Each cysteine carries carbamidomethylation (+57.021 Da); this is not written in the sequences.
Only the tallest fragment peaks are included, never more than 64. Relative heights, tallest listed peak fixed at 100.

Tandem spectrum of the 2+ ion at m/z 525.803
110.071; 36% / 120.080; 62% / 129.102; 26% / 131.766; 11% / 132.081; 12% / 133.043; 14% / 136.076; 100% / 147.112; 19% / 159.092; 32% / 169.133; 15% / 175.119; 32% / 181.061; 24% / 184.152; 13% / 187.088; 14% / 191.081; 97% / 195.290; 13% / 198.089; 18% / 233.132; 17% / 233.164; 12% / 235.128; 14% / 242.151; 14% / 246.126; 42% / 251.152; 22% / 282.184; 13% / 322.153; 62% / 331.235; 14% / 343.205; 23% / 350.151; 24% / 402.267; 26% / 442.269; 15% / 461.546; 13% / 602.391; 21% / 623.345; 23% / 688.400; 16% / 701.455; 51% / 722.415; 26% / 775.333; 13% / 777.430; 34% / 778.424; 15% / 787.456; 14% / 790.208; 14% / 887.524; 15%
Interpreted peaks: 129.102 [y(1)-H2O], 136.076 [imm Y], 147.112 [y(1)], 159.092 [imm W], 242.151 [int VAA], 322.153 [a(2)], 331.235 [y(3)], 350.151 [b(2)], 402.267 [y(4)], 602.391 [y(6)], 701.455 [y(7)], 887.524 [y(8)]
Putative IDs:
#1 YWVTVAALK	near certain
Modified residues: none; Molecular formula: C52H79N11O12; Theoretical neutral mass: 1049.5910 Da; Cleavages seen: 6 of 8; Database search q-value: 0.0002; Protein match: Pyruvate dehydrogenase E1 component (aceE, Q1LP44); Location: 855-863; Neutral mass: 1049.591 Da; Residues whose order the peaks leave open: T4-V5, A7-L8

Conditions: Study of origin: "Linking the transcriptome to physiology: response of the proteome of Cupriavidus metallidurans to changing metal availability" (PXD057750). Species sampled: Cupriavidus metallidurans CH34. Sample conditions: medium: Tris-buffered mineral salt medium with sodium gluconate. Protease used: trypsin. Fragment spectra were generated by HCD and measured on Orbitrap Exploris 480.